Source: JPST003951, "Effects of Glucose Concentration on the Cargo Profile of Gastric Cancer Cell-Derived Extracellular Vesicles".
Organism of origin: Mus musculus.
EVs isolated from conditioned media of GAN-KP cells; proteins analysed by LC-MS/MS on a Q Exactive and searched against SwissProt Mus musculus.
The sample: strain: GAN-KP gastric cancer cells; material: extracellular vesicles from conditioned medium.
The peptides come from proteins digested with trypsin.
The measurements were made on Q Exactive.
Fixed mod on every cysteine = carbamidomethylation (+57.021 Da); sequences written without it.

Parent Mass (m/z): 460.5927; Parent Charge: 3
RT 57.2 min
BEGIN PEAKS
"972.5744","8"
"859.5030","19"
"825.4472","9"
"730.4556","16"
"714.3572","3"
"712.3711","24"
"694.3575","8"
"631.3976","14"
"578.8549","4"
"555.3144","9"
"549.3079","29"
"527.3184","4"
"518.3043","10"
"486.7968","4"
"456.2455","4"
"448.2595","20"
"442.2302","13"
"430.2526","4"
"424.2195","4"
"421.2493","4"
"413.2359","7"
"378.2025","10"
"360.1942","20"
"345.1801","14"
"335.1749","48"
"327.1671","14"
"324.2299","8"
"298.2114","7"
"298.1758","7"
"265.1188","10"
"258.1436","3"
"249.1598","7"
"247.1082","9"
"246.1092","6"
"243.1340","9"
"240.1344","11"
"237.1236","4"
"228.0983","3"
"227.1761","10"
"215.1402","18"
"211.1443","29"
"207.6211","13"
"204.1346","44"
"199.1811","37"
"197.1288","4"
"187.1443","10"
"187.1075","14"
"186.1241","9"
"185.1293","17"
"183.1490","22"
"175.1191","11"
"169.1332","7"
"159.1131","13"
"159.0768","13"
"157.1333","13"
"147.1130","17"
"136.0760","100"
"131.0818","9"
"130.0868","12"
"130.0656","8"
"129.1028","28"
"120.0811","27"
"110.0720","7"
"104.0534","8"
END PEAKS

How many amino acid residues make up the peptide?
The peptide is 13 residues long.

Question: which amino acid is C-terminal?
Lysine (K)

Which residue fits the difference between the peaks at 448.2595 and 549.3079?
Measured gap 101.0484 versus residue mass 101.0477: a match to threonine (T).

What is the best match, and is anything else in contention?
VSASPLLYTLMGK
Confidence: 0.99

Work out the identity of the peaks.
136.0760: imm(Y); 335.1749: y3; 204.1346: y2; 199.1811: LL-CO internal; 211.1443: PL internal; 549.3079: y5; 129.1028: y1-H2O; 712.3711: y6; 183.1490: PL-CO internal; 448.2595: y4; 360.1942: LYT-H2O internal; 215.1402: TL internal; 147.1130: y1; 187.1075: b2; 327.1671: b4-H2O; 345.1801: b4; 442.2302: b5; 159.0768: SA internal; 159.1131: a2; 130.0868: y1-NH3; 240.1344: b3-H2O; 518.3043: y9(2+); 227.1761: LL internal; 378.2025: LYT internal; 187.1443: TL-CO internal; 265.1188: YT internal; 247.1082: YT-H2O internal; 825.4472: y7; 131.0818: SA-CO internal; 186.1241: y2-H2O; 555.3144: b6; 104.0534: imm(M); 324.2299: PLL internal; 694.3575: y6-H2O; 298.1758: SPL internal; 413.2359: y7(2+); 246.1092: SAS internal; 424.2195: b5-H2O; 527.3184: a6; 237.1236: YT-CO internal; 197.1288: TL-H2O internal; 228.0983: SAS-H2O internal; 258.1436: b3

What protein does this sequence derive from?
Transferrin receptor protein 1 (Tfrc, Q62351), residues 499 to 511.

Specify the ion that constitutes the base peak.
Ion imm(Y) is the peak at m/z 136.0760: the immonium ion of tyrosine.